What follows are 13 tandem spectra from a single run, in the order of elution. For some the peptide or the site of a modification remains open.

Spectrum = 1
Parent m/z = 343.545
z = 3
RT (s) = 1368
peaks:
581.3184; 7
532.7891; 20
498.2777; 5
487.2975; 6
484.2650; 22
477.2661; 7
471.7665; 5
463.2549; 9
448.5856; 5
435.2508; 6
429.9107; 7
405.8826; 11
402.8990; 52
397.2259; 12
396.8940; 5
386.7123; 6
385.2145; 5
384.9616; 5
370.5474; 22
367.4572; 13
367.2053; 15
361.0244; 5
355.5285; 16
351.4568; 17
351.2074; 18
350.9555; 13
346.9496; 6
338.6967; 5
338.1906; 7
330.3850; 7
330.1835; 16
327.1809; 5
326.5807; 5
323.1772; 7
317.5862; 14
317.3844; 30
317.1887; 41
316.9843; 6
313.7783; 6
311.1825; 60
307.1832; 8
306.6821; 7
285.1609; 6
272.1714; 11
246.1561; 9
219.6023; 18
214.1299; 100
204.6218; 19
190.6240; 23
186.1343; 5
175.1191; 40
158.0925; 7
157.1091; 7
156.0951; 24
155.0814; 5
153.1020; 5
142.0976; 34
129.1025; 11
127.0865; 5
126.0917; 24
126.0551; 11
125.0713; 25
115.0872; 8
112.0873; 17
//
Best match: RVAERVAAR picked at isotope +1
Posterior probability: 0.30
Also possible: KKLGE[Carbamidomethyl]AAVR 0.25
Another sequence also explains some of the peaks.
Interpreted peaks for the leading candidate: [(175.1191, "y1"), (246.1561, "y2"), (351.2074, "y6^2"), (306.6821, "b5^2"), (157.1091, "y1-18"), (158.0925, "y1-17"), (112.0873, "Imm-R-17"), (307.1832, "b5^2 13C")]

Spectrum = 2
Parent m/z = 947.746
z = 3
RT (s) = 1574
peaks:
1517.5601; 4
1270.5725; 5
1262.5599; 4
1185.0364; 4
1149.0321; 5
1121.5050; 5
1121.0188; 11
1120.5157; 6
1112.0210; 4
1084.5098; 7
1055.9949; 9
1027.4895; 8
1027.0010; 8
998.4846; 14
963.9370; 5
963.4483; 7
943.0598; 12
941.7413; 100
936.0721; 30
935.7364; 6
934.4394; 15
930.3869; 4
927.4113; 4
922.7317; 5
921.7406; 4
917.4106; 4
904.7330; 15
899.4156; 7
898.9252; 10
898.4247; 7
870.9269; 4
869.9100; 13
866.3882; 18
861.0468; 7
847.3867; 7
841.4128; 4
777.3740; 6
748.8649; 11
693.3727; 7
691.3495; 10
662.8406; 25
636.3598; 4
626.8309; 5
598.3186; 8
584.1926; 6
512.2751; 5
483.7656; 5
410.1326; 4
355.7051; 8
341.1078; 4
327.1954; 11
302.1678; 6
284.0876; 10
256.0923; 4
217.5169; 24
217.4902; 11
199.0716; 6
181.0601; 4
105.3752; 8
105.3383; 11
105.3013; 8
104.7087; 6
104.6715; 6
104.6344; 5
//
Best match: ED[Carbamidomethyl]GNEEDKENQGDETQGQQPPQRR
Posterior probability: 0.30
Also possible: E[Carbamidomethyl]DGNEEDKENQGDETQGQQPPQRR 0.30; [Carbamidomethyl]-EDGNEEDKENQGDETQGQQPPQRR 0.15
These differ only in where the modification sits.
Interpreted peaks for the leading candidate: [(327.1954, "y5^2"), (483.7656, "y8^2"), (598.3186, "y10^2"), (662.8406, "y11^2"), (748.8649, "y13^2"), (869.9100, "y15^2"), (934.4394, "y16^2"), (998.4846, "y17^2"), (1055.9949, "y18^2"), (1120.5157, "y19^2"), (1185.0364, "y20^2"), (1270.5725, "y22^2"), (847.3867, "y22^3"), (904.7330, "y23^3"), (1517.5601, "b13"), (636.3598, "y5-17"), (284.0876, "b2-18"), (341.1078, "b3-18"), (584.1926, "b5-18"), (941.7413, "precursor-18^3"), (1121.0188, "y19^2 13C")]

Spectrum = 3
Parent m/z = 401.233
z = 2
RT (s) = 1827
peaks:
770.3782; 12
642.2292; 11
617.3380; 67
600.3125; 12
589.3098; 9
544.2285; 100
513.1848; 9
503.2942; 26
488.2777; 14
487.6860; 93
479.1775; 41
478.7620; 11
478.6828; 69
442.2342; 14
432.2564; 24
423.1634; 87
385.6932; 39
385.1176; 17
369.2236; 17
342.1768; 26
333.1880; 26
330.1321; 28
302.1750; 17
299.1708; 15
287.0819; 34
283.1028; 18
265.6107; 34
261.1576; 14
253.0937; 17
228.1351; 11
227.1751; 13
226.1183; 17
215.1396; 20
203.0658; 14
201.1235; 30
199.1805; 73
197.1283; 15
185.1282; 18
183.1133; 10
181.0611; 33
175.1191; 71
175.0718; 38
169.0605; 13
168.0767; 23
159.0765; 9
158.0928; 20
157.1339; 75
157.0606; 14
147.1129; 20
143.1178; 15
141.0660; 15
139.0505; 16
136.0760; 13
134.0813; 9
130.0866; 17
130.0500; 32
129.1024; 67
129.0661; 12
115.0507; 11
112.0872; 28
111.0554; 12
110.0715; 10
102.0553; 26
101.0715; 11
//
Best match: [Carbamidomethyl]-AVAATGVR
Posterior probability: 0.25
Also possible: NIAAERK 0.10
Another sequence also explains some of the peaks.
Interpreted peaks for the leading candidate: [(175.1191, "y1"), (432.2564, "y4"), (503.2942, "y5"), (129.0661, "b1"), (228.1351, "b2"), (299.1708, "b3"), (158.0928, "y1-17"), (101.0715, "a1"), (112.0872, "Imm-R-17")]

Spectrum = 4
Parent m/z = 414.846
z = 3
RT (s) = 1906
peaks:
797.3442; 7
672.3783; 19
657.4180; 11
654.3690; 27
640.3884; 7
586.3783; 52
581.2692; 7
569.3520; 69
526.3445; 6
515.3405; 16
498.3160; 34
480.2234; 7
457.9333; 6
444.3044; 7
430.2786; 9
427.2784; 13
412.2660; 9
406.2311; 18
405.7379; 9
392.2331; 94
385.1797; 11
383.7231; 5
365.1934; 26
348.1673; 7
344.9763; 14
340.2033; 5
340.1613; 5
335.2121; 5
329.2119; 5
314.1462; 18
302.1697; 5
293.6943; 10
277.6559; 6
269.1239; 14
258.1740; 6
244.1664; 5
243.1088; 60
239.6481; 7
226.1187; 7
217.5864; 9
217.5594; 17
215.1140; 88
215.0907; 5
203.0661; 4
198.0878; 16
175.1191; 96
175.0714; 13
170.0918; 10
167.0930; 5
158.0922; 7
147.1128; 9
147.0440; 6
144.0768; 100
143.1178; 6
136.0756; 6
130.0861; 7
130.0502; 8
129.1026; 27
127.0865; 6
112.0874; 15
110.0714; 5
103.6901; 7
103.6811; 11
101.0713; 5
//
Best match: DSDKTDTDW[Trp->Kynurenin]R
Posterior probability: 0.90
Calculated monoisotopic mass: 1241.5160 Da | Matched intensity: 17% | Bond coverage: 6 of 9 | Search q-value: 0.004
Interpreted peaks: [(175.1191, "y1"), (365.1934, "y2"), (480.2234, "y3"), (581.2692, "y4"), (797.3442, "y6"), (203.0661, "b2"), (158.0922, "y1-17"), (348.1673, "y2-17"), (175.0714, "a2"), (112.0874, "Imm-R-17")]

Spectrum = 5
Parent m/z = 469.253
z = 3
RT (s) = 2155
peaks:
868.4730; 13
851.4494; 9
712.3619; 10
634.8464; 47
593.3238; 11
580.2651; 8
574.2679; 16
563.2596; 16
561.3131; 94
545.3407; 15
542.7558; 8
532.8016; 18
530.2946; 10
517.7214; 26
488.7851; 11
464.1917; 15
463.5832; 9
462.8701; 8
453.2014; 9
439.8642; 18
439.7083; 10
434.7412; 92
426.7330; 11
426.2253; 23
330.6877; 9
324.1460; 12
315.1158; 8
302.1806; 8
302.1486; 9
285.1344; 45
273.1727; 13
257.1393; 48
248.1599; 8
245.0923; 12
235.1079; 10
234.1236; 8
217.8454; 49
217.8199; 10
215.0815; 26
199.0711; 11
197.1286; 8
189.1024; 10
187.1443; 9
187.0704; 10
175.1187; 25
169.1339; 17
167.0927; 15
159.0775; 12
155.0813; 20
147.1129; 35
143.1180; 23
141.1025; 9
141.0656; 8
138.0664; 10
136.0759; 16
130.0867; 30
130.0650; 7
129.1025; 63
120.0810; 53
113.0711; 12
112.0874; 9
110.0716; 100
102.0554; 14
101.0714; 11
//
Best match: HFGPVPPSQGR[Methyl]GR
Posterior probability: 0.35
Interpreted peaks: [(175.1187, "y1"), (868.4730, "y8"), (434.7412, "y8^2"), (532.8016, "y10^2"), (561.3131, "y11^2"), (634.8464, "y12^2"), (285.1344, "b2"), (851.4494, "y8-17"), (426.2253, "y8-17^2"), (324.1460, "b3-18"), (257.1393, "a2"), (155.0813, "internal GP"), (169.1339, "internal PV-28"), (197.1286, "internal PV"), (302.1486, "internal FGP"), (101.0714, "Imm-Q"), (110.0716, "Imm-H"), (112.0874, "Imm-R-17"), (120.0810, "Imm-F")]

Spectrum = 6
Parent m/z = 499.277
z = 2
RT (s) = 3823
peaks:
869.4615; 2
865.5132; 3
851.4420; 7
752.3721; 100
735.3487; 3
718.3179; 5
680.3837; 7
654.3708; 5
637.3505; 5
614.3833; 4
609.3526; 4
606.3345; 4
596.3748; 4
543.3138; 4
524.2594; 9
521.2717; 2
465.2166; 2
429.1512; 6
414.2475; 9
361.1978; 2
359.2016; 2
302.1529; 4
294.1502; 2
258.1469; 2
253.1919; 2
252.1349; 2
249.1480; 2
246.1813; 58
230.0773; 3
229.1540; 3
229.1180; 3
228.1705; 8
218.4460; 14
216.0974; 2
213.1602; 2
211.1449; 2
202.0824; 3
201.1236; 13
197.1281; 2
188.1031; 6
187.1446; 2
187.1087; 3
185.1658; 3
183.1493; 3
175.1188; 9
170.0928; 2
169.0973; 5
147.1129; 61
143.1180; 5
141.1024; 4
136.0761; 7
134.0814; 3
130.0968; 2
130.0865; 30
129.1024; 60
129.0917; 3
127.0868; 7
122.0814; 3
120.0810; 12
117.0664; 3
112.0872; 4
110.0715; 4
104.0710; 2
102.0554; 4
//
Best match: [Carbamidomethyl]-RFYLDVK
Posterior probability: 0.55
Interpreted peaks: [(147.1129, "y1"), (246.1813, "y2"), (361.1978, "b2"), (524.2594, "b3"), (637.3505, "b4"), (752.3721, "b5"), (851.4420, "b6"), (129.1024, "y1-18"), (130.0865, "y1-17"), (228.1705, "y2-18"), (229.1540, "y2-17"), (735.3487, "b5-17"), (609.3526, "a4"), (201.1236, "internal LD-28"), (229.1180, "internal LD"), (112.0872, "Imm-R-17"), (120.0810, "Imm-F"), (136.0761, "Imm-Y")]

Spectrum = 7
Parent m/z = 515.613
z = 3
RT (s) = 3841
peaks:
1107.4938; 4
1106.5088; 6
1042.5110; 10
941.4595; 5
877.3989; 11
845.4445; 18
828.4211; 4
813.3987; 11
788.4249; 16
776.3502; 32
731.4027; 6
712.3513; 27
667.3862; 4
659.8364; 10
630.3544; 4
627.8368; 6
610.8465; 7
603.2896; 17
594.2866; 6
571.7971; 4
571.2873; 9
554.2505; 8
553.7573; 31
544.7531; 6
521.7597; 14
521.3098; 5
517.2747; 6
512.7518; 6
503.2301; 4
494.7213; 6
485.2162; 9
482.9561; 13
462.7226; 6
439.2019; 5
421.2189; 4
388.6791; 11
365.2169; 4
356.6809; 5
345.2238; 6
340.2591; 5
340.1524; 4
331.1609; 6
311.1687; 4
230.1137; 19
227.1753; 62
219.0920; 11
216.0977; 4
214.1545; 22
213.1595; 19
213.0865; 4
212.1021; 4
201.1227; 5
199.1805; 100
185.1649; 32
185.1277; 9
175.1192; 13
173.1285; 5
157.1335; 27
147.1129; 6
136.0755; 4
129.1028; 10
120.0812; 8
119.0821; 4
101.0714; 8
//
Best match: ILIVTQTPH[Carbamidomethyl]YM[Oxidation]R
Posterior probability: 0.90
Calculated monoisotopic mass: 1543.8181 Da | Matched intensity: 70% | Bond coverage: 9 of 11 | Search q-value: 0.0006
Interpreted peaks: [(175.1192, "y1"), (485.2162, "y3"), (340.1524, "y4^2"), (776.3502, "y5"), (388.6791, "y5^2"), (877.3989, "y6"), (439.2019, "y6^2"), (503.2301, "y7^2"), (1106.5088, "y8"), (553.7573, "y8^2"), (603.2896, "y9^2"), (659.8364, "y10^2"), (227.1753, "b2"), (340.2591, "b3"), (421.2189, "y3-64"), (712.3513, "y5-64"), (356.6809, "y5-64^2"), (813.3987, "y6-64"), (941.4595, "y7-64"), (494.7213, "y7-17^2"), (1042.5110, "y8-64"), (521.7597, "y8-64^2"), (544.7531, "y8-18^2"), (571.2873, "y9-64^2"), (594.2866, "y9-18^2"), (627.8368, "y10-64^2"), (199.1805, "a2"), (173.1285, "internal VT-28"), (185.1649, "internal IV-28"), (201.1227, "internal VT"), (212.1021, "internal TQ-18"), (213.1595, "internal IV"), (230.1137, "internal TQ"), (331.1609, "internal TQT"), (101.0714, "Imm-Q"), (136.0755, "Imm-Y")]

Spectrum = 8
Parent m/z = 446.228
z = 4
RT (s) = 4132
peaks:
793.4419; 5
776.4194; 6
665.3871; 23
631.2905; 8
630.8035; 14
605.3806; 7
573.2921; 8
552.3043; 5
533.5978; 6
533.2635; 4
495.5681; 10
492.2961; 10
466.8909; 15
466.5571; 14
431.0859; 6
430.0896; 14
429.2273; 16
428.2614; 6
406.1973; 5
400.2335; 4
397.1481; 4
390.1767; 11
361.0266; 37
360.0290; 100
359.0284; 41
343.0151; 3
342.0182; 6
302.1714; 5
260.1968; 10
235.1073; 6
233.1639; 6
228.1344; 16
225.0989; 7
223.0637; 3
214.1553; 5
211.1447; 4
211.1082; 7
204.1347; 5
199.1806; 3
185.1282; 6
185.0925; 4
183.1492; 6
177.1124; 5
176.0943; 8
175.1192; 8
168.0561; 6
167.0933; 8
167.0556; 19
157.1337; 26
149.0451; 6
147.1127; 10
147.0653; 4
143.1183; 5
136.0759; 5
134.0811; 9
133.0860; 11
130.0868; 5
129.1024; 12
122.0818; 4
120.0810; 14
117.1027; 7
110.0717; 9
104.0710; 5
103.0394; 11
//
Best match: ALLSHDSGSDH[Carbamidomethyl]LAFVR
Posterior probability: 0.70
Interpreted peaks: [(175.1192, "y1"), (492.2961, "y4"), (605.3806, "y5"), (400.2335, "y6^2"), (573.2921, "y10^2"), (630.8035, "y11^2"), (466.5571, "y12^3"), (495.5681, "y13^3"), (533.2635, "y14^3"), (185.1282, "b2"), (157.1337, "a2"), (110.0717, "Imm-H"), (120.0810, "Imm-F"), (466.8909, "y12^3 13C"), (533.5978, "y14^3 13C")]

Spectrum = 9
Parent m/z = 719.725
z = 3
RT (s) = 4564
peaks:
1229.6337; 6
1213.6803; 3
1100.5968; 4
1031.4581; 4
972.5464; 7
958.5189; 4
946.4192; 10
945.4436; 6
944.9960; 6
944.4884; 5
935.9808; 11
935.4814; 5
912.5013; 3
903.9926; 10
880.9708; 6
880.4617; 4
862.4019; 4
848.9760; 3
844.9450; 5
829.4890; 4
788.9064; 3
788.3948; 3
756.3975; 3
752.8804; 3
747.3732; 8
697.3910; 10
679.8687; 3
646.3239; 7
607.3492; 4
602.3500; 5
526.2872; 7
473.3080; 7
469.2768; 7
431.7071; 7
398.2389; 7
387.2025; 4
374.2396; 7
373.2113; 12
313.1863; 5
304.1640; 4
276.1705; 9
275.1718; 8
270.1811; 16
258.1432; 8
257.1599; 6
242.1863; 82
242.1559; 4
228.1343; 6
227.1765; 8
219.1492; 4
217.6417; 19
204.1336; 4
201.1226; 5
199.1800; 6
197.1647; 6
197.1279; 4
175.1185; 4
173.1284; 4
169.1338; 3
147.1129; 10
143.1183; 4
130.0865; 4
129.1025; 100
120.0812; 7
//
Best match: [Carbamidomethyl]-VIQALAM[Oxidation]KGDVENIEVVQK
Posterior probability: 0.70
Interpreted peaks: [(147.1129, "y1"), (275.1718, "y2"), (374.2396, "y3"), (473.3080, "y4"), (602.3500, "y5"), (958.5189, "y8"), (1229.6337, "y11"), (752.8804, "y13^2"), (844.9450, "y15^2"), (880.4617, "y16^2"), (944.4884, "y17^2"), (270.1811, "b2"), (398.2389, "b3"), (469.2768, "b4"), (130.0865, "y1-17"), (257.1599, "y2-18"), (258.1432, "y2-17"), (912.5013, "y17-64^2"), (935.4814, "y17-18^2"), (935.9808, "y17-17^2"), (129.1025, "a1"), (242.1863, "a2"), (228.1343, "internal NI"), (313.1863, "internal IQA"), (880.9708, "y16^2 13C"), (944.9960, "y17^2 13C")]

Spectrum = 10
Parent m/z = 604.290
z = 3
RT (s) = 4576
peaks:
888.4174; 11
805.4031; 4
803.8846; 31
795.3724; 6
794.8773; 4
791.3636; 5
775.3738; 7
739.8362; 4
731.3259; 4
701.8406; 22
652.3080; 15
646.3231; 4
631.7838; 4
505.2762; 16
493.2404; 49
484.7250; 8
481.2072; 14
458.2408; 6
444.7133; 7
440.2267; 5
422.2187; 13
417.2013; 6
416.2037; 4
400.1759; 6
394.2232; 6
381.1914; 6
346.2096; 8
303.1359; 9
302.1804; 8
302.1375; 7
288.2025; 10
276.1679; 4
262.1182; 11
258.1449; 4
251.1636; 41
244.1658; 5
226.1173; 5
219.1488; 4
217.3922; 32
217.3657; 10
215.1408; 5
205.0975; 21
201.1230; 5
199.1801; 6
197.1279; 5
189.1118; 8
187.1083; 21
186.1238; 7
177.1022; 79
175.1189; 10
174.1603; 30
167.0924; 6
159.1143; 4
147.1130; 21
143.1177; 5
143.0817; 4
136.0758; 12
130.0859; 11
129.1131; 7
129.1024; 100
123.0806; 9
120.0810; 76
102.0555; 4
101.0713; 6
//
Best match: GFGFVSFERH[Carbamidomethyl]EDAQK
Posterior probability: 0.20
Also possible: GFGFVSFE[Carbamidomethyl]RHEDAQK 0.05; GFGFVSFERHE[Carbamidomethyl]DAQK 0.05; GFGFVSFERHED[Carbamidomethyl]AQK 0.05
These differ only in where the modification sits.
Interpreted peaks for the leading candidate: [(147.1130, "y1"), (346.2096, "y3"), (652.3080, "y10^2"), (701.8406, "y11^2"), (775.3738, "y12^2"), (803.8846, "y13^2"), (205.0975, "b2"), (262.1182, "b3"), (129.1024, "y1-18"), (130.0859, "y1-17"), (258.1449, "y2-17"), (794.8773, "y13-18^2"), (795.3724, "y13-17^2"), (177.1022, "a2"), (101.0713, "Imm-Q"), (102.0555, "Imm-E"), (120.0810, "Imm-F"), (129.1131, "Imm-R")]

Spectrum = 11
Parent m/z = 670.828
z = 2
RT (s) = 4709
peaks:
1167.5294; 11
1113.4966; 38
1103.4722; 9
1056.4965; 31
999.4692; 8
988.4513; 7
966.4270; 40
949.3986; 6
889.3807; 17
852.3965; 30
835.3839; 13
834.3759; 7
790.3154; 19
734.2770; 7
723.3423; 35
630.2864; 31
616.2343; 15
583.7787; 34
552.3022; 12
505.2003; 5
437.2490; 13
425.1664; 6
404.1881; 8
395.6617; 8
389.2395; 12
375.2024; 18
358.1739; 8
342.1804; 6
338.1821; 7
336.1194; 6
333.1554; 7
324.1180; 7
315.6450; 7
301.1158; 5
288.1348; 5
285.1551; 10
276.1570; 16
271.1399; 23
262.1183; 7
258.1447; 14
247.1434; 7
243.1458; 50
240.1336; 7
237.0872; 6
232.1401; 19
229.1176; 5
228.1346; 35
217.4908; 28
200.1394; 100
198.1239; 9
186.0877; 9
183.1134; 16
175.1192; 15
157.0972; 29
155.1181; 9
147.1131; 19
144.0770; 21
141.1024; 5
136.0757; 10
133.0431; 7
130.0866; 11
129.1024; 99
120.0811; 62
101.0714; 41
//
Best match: GVQGFQD[Carbamidomethyl]YIEK
Posterior probability: 0.75
Interpreted peaks: [(147.1131, "y1"), (276.1570, "y2"), (389.2395, "y3"), (552.3022, "y4"), (852.3965, "y6"), (999.4692, "y7"), (1056.4965, "y8"), (157.0972, "b2"), (285.1551, "b3"), (342.1804, "b4"), (130.0866, "y1-17"), (258.1447, "y2-18"), (835.3839, "y6-17"), (1167.5294, "y9-17"), (583.7787, "y9-18^2"), (129.1024, "a2"), (333.1554, "internal QGF"), (505.2003, "internal GFQD[Carbamidomethyl]"), (101.0714, "Imm-Q"), (120.0811, "Imm-F"), (136.0757, "Imm-Y")]

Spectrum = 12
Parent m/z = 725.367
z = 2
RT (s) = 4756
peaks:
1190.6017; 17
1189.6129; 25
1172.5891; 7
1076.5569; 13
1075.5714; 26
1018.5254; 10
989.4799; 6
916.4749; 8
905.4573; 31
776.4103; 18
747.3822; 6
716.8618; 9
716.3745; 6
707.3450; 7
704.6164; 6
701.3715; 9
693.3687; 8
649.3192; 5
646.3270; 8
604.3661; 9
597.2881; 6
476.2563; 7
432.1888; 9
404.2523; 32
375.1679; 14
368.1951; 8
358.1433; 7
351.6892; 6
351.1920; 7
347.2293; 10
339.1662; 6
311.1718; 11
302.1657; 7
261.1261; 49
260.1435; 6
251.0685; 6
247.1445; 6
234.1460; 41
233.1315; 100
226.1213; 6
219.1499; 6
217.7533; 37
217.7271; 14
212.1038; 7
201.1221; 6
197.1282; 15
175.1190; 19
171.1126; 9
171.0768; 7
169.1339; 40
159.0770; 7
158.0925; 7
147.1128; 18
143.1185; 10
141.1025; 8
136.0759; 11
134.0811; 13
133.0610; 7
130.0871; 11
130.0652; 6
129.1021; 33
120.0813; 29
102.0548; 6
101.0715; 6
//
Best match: M[Oxidation]LNGLED[Carbamidomethyl]SIGLSK
Posterior probability: 0.70
Interpreted peaks: [(147.1128, "y1"), (234.1460, "y2"), (347.2293, "y3"), (404.2523, "y4"), (604.3661, "y6"), (776.4103, "y7"), (905.4573, "y8"), (1018.5254, "y9"), (1075.5714, "y10"), (1189.6129, "y11"), (261.1261, "b2"), (375.1679, "b3"), (432.1888, "b4"), (129.1021, "y1-18"), (130.0871, "y1-17"), (1172.5891, "y11-17"), (197.1282, "b2-64"), (311.1718, "b3-64"), (358.1433, "b3-17"), (368.1951, "b4-64"), (233.1315, "a2"), (693.3687, "precursor-64^2"), (716.3745, "precursor-18^2"), (716.8618, "precursor-17^2"), (143.1185, "internal GL-28"), (171.1126, "internal GL"), (201.1221, "internal SI"), (102.0548, "Imm-E")]

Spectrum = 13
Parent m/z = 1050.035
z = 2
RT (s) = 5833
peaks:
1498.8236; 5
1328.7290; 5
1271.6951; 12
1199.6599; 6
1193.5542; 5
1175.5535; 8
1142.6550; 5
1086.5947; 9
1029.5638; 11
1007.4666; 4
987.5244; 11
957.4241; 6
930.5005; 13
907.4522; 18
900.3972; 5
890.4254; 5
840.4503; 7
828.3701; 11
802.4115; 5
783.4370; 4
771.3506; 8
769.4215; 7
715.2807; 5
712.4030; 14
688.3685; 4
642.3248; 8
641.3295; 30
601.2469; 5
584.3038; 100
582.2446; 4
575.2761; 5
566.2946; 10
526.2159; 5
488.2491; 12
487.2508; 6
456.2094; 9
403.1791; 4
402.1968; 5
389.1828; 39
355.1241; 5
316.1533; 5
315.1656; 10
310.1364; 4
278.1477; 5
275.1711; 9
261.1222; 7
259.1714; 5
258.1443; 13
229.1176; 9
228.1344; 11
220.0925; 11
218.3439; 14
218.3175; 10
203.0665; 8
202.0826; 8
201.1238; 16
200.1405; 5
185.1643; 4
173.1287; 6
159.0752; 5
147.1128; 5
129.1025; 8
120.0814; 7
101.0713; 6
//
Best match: DLE[Carbamidomethyl]GENIEIVFAKPPDQK
Posterior probability: 0.35
Also possible: DLEGE[Carbamidomethyl]NIEIVFAKPPDQK 0.30; [Carbamidomethyl]-DLEGENIEIVFAKPPDQK 0.05
These differ only in where the modification sits.
Interpreted peaks for the leading candidate: [(147.1128, "y1"), (275.1711, "y2"), (487.2508, "y4"), (584.3038, "y5"), (712.4030, "y6"), (783.4370, "y7"), (930.5005, "y8"), (1029.5638, "y9"), (1142.6550, "y10"), (1271.6951, "y11"), (1498.8236, "y13"), (229.1176, "b2"), (601.2469, "b5"), (715.2807, "b6"), (828.3701, "b7"), (957.4241, "b8"), (129.1025, "y1-18"), (258.1443, "y2-17"), (566.2946, "y5-18"), (201.1238, "a2"), (200.1405, "internal AK"), (228.1344, "internal NI"), (101.0713, "Imm-Q"), (120.0814, "Imm-F")]

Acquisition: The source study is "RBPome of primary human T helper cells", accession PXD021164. Species: Homo sapiens. The study maps RNA-binding proteins (the RBPome) of primary T helper cells by UV crosslinking followed by oligo-dT RNA interactome capture and orthogonal organic phase separation. This human RNA interactome capture subset compares UV-crosslinked with non-crosslinked CD4+ T cell blasts cultured under TH0 conditions from separate donors, plus one induced regulatory T cell sample. Conditions of this sample: material: CD4+ T helper cells (TH0 culture); treatment: UV crosslinking; extract: oligo-dT RNA interactome capture eluate, RNase treated. Proteolysis was carried out with trypsin. Instrument: Q Exactive HF; fragmentation: HCD.